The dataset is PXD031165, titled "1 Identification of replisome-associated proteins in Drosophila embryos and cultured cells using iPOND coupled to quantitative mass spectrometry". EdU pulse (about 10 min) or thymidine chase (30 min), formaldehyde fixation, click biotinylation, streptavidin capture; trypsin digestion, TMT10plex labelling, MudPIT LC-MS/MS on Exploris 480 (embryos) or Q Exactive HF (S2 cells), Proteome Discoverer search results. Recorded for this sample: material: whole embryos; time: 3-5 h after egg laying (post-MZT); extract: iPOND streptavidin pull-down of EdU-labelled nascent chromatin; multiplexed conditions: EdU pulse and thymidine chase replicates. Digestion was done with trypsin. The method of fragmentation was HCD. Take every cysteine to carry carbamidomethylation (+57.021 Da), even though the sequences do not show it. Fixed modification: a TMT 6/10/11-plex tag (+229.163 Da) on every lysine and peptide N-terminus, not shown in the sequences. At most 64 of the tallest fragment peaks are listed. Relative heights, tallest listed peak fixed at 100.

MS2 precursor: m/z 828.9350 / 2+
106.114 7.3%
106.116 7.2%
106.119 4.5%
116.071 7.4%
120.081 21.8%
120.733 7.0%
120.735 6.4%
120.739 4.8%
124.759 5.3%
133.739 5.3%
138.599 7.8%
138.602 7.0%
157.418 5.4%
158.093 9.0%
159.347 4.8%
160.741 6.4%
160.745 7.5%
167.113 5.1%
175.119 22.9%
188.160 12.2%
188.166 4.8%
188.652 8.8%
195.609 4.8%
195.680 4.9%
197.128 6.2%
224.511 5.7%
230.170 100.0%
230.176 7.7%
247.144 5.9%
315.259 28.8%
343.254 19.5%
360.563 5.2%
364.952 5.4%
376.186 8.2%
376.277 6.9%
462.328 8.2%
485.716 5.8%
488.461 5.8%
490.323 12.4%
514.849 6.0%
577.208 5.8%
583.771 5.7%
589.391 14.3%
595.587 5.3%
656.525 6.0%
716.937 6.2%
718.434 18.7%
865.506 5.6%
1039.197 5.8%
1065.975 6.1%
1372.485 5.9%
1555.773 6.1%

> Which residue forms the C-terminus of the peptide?
Arginine (R)

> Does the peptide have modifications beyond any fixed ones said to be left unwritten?
No modification to report.

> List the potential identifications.
1) IFVEFSAGAEAMR [confident, 99%]

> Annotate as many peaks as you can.
230.170,tag ion
315.259,a1
175.119,y1
120.081,immonium F
343.254,b1
718.434,b4
589.391,b3
490.323,b2
158.093,y1-NH3
376.186,internal FVE
462.328,a2
865.506,b5

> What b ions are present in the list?
b1, b2, b3, b4 and b5.